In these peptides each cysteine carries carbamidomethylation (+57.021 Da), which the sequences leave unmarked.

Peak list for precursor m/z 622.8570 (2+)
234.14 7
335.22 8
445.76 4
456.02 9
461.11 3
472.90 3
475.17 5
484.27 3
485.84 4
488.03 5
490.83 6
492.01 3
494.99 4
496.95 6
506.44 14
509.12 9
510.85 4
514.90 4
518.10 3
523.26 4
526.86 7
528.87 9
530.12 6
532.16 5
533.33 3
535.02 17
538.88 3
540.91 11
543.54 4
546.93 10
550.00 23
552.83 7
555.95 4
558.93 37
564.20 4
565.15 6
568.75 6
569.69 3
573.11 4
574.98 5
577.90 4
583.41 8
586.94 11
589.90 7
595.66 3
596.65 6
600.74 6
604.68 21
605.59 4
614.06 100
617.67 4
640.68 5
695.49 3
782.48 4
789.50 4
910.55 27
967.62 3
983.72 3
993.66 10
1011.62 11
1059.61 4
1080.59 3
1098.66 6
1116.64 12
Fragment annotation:
234.14 y2
335.22 y3
456.02 b5 or b10(2+)
506.44 b11(2+)
540.91 b12-H2O(2+)
550.00 b12(2+) or y5
614.06 parent-H2O(2+)
695.49 b8
782.48 b9
789.50 y8
910.55 b10
993.66 b11-H2O
1011.62 b11
1059.61 y11
1080.59 b12-H2O
1098.66 b12
Rank 1: GKGGRPAASKTSK (0.95)
Modifications: none | Molecular formula: C51H93N19O17 | Intensity explained: 44% | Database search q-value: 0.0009 | Order not shown by the fragments: G1-K2, G3-R5, P6-A8

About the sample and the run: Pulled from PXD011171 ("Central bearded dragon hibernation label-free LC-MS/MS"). Species sampled: Pogona vitticeps. The study profiles transcriptome and proteome changes across the hibernation season in a reptile, the central bearded dragon. Brain, heart and skeletal muscle were taken from three male animals per time point; proteomics compared late hibernation with 2 months post-arousal using label-free quantification. Digestion was done with trypsin. Mass spectrometer: Orbitrap Fusion Lumos. Fragment tolerance: 0.5 m/z.